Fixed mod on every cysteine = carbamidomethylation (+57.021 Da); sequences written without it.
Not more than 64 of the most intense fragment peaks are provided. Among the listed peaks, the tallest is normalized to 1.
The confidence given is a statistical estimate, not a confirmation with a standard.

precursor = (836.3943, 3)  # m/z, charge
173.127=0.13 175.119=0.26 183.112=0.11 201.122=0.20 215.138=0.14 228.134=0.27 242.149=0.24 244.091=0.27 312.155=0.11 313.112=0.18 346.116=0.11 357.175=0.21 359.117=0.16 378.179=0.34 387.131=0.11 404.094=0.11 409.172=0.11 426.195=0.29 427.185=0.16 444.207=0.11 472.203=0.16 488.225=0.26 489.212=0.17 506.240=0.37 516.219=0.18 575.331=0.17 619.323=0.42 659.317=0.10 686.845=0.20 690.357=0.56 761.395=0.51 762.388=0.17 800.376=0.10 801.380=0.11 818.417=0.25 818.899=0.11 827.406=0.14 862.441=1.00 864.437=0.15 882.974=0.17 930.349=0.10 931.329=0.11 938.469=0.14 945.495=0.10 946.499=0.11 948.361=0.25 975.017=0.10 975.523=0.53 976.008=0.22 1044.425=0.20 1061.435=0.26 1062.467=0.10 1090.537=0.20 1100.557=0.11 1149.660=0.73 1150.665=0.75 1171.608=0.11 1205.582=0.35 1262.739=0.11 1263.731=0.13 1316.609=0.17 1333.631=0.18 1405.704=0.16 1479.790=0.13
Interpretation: NACGINCSALLQDDITAAIQCAK
How sure: 0.99
Modified residues: only the fixed ones | Formula: C101H171N31O37S3 | Calculated monoisotopic mass: 2506.1614 Da | Explained intensity: 52% | Cleavages seen: 14 of 22 | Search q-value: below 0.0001 | Measured neutral mass: 2506.161 Da | Residues the ladder does not order: N1-C3, G4-I5, N6-A9, C21-K23
Labelled peaks:
173.127=0.13 [unassigned] 175.119=0.26 [unassigned] 183.112=0.11 [unassigned] 201.122=0.20 [y(2)-NH3] 215.138=0.14 [internal IT] 228.134=0.27 [unassigned] 242.149=0.24 [internal LQ] 244.091=0.27 [internal QD] 312.155=0.11 [unassigned] 313.112=0.18 [unassigned] 346.116=0.11 [b(3)] 357.175=0.21 [unassigned] 359.117=0.16 [internal QDD] 378.179=0.34 [y(3)] 387.131=0.11 [unassigned] 404.094=0.11 [unassigned] 409.172=0.11 [unassigned] 426.195=0.29 [unassigned] 427.185=0.16 [unassigned] 444.207=0.11 [unassigned] 472.203=0.16 [internal LQDD] 488.225=0.26 [y(4)-H2O] 489.212=0.17 [y(4)-NH3] 506.240=0.37 [y(4)] 516.219=0.18 [b(5)] 575.331=0.17 [unassigned] 619.323=0.42 [y(5)] 659.317=0.10 [unassigned] 686.845=0.20 [unassigned] 690.357=0.56 [y(6)] 761.395=0.51 [y(7)] 762.388=0.17 [unassigned] 800.376=0.10 [unassigned] 801.380=0.11 [unassigned] 818.417=0.25 [unassigned] 818.899=0.11 [unassigned] 827.406=0.14 [unassigned] 862.441=1.00 [y(8)] 864.437=0.15 [unassigned] 882.974=0.17 [unassigned] 930.349=0.10 [b(9)-H2O] 931.329=0.11 [b(9)-NH3] 938.469=0.14 [unassigned] 945.495=0.10 [unassigned] 946.499=0.11 [unassigned] 948.361=0.25 [b(9)] 975.017=0.10 [unassigned] 975.523=0.53 [y(9)] 976.008=0.22 [unassigned] 1044.425=0.20 [b(10)-NH3] 1061.435=0.26 [b(10)] 1062.467=0.10 [unassigned] 1090.537=0.20 [y(10)] 1100.557=0.11 [unassigned] 1149.660=0.73 [unassigned] 1150.665=0.75 [unassigned] 1171.608=0.11 [unassigned] 1205.582=0.35 [y(11)] 1262.739=0.11 [unassigned] 1263.731=0.13 [unassigned] 1316.609=0.17 [y(12)-NH3] 1333.631=0.18 [y(12)] 1405.704=0.16 [unassigned] 1479.790=0.13 [unassigned]
Looks chimeric with: INESIGQGDLSELPELHALTAGLK, 3+, precursor 835.78. Ions: b(2) 228.134, b(3) 357.175, b(4) 444.207, y(11) 1149.660, y(12) 1262.739

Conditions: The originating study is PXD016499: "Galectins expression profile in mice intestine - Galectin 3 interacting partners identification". Sample: Mus musculus. Conditions of this sample: strain: C57BL/6; material: jejunum enterocytes. The peptides come from proteins digested with trypsin. Fragmentation was done with HCD.